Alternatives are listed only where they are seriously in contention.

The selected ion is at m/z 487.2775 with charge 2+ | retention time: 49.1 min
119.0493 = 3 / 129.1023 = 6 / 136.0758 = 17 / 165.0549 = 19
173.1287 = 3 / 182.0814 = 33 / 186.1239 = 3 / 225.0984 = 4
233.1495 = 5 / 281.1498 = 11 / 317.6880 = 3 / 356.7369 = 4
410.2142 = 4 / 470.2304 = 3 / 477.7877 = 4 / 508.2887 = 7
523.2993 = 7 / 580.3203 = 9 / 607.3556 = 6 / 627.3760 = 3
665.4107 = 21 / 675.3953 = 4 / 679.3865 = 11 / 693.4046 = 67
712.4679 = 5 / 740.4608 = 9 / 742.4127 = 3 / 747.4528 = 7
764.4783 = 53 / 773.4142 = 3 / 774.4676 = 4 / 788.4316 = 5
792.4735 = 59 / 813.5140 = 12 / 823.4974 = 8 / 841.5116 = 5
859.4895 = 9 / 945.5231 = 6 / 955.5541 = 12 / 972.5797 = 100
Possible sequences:
1. GKSHIGLVY - 0.99
Formula: C45H72N12O12 | Mass error: +1.2 ppm | Intensity explained: 54% | Bonds covered: 6 of 8 | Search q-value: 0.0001 | Source protein: MAP kinase-activating death domain protein (MADD, Q8WXG6) | Position in protein: 1401-1409 | Observed mass: 972.540 Da | Residues the ladder does not order: G1-K2, S3-H4
Explained peaks: y1 (182.08), y2 (281.15), y7 (788.43), b2 (186.12), b4 (410.21), b5 (523.30), b6 (580.32), b7 (693.40), b8 (792.47), b7-H2O (675.40), b8-H2O (774.47), a7 (665.41), a8 (764.48), int. SH (225.10), imm. Y (136.08)

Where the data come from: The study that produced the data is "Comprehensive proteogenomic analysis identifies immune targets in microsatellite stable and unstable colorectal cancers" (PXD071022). Material from Homo sapiens was analysed. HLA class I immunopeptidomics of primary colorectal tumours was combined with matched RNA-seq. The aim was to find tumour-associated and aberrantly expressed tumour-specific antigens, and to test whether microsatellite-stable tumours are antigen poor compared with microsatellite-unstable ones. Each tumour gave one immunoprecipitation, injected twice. Peptides analyzed as is, no protease digest. The peptides were measured on Orbitrap Ascend.